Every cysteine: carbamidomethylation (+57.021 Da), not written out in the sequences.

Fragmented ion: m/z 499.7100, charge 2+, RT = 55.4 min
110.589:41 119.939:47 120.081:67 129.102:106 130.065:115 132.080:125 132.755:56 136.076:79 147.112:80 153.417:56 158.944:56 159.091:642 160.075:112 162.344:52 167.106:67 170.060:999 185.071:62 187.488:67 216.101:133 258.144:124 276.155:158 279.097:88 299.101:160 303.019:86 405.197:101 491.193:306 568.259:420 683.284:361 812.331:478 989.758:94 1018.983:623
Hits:
1. WEDYEEK (confident, 99%)
Monoisotopic mass: 997.4029 Da; Mass error: +2.6 ppm; Explained intensity: 49%; Protein match: Bridging integrator 2 (BIN2, Q9UBW5); Location: 110-116; Organism: Homo sapiens; Neutral mass: 997.405 Da; Residues the ladder does not order: none
Peak assignments: 129.102 (y1-H2O), 136.076 (imm Y), 147.112 (y1), 159.091 (imm W), 258.144 (y2-H2O), 276.155 (y2), 279.097 (DY internal), 405.197 (y3), 491.193 (parent-NH3²⁺), 568.259 (y4), 683.284 (y5), 812.331 (y6)

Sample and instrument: The sample comes from Homo sapiens. Fragmentation used: HCD.